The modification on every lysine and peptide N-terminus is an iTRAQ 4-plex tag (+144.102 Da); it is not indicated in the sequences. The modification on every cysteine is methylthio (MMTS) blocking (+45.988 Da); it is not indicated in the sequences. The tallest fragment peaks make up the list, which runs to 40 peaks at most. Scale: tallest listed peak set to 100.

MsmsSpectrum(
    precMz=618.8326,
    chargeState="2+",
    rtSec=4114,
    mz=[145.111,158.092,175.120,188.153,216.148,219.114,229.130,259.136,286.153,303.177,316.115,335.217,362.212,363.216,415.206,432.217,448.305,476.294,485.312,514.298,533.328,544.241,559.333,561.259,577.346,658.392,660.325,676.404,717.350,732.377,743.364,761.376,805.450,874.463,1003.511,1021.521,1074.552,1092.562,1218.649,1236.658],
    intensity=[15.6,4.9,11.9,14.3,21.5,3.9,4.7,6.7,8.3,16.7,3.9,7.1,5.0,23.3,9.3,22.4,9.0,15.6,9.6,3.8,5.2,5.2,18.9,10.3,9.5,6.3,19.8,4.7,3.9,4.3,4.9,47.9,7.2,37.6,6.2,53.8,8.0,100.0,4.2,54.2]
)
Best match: AFLTVEEGAR [confident]
Mods: only the fixed ones | Formula: C52[13C]3H89N14[15N]O17 | Calculated monoisotopic mass: 1235.6632 Da | Precursor error: -10.1 ppm | Cleavages seen: 8 of 9 | Precursor neutral mass: 1235.651 Da | Residues whose order the peaks leave open: G8-A9
Annotated peaks: 1236.658 (parent); 1021.521 (y9); 761.376 (y7); 874.463 (y8); 363.216 (b2); 432.217 (y4); 216.148 (b1); 660.325 (y6); 559.333 (b4-H2O); 303.177 (y3); 476.294 (b3); 188.153 (a1); 175.120 (y1); 561.259 (y5); 577.346 (b4); 448.305 (a3); 286.153 (y3-NH3); 805.450 (b6); 335.217 (a2); 658.392 (b5-H2O); 1003.511 (y9-H2O); 544.241 (y5-NH3); 158.092 (y1-NH3); 743.364 (y7-H2O); 229.130 (y2-NH3); 676.404 (b5); 316.115 (internal-EEG)

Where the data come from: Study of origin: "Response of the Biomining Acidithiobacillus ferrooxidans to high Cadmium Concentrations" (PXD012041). In terms of species, the sample is from Acidithiobacillus ferrooxidans ATCC 53993. The sample: strain: ATCC 53993; material: cells; itraq mix: control (114), adapted to 100 mM CdSO4 (115), 60 min shock in 75 mM CdSO4 (116). The digest was prepared with trypsin. What were the spectra measured on? TripleTOF 5600.